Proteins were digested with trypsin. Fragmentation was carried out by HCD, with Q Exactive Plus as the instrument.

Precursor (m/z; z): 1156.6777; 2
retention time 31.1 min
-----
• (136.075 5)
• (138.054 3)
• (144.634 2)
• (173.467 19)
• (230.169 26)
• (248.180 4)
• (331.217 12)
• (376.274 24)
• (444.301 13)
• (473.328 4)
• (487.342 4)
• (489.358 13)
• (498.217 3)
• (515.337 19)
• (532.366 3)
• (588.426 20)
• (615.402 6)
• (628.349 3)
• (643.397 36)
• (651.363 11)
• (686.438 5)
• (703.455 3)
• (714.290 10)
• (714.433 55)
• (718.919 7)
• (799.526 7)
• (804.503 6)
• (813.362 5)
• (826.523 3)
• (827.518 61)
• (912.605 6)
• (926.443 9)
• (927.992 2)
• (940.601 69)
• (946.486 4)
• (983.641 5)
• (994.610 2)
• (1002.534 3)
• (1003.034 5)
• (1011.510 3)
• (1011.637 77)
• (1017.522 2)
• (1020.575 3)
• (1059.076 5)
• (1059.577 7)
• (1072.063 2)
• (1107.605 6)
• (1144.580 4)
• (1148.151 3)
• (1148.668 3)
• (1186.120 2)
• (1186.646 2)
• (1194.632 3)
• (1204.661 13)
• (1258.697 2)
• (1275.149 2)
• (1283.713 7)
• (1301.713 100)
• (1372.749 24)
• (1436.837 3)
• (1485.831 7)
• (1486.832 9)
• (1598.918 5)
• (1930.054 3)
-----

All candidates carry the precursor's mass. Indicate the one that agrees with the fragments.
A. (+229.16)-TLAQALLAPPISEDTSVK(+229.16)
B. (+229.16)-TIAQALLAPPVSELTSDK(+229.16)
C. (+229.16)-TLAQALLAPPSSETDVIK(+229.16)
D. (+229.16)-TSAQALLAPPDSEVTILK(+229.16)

(+229.16)-TLAQALLAPPSSETDVIK(+229.16), choice C. For the b and y ions, the match counts are 16 for A, 16 for B, 21 for C and 3 for D.

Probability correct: 99%
Fragment matches: 230.169 -> tag ion | 331.217 -> b1 | 376.274 -> y1 | 444.301 -> b2 | 487.342 -> a3 | 489.358 -> y2 | 498.217 -> internal-PPSSE | 515.337 -> b3 | 588.426 -> y3 | 615.402 -> a4 | 643.397 -> b4 | 651.363 -> y10++ | 686.438 -> a5 | 703.455 -> y4 | 714.433 -> b5 | 799.526 -> a6 | 804.503 -> y5 | 827.518 -> b6 | 912.605 -> a7 | 940.601 -> b7 | 983.641 -> a8 | 994.610 -> b8-NH3 | 1011.637 -> b8 | 1020.575 -> y7 | 1107.605 -> y8 | 1186.646 -> y9-H2O | 1204.661 -> y9 | 1283.713 -> y10-H2O | 1301.713 -> y10 | 1372.749 -> y11 | 1485.831 -> y12 | 1486.832 -> y12 iso1 | 1598.918 -> y13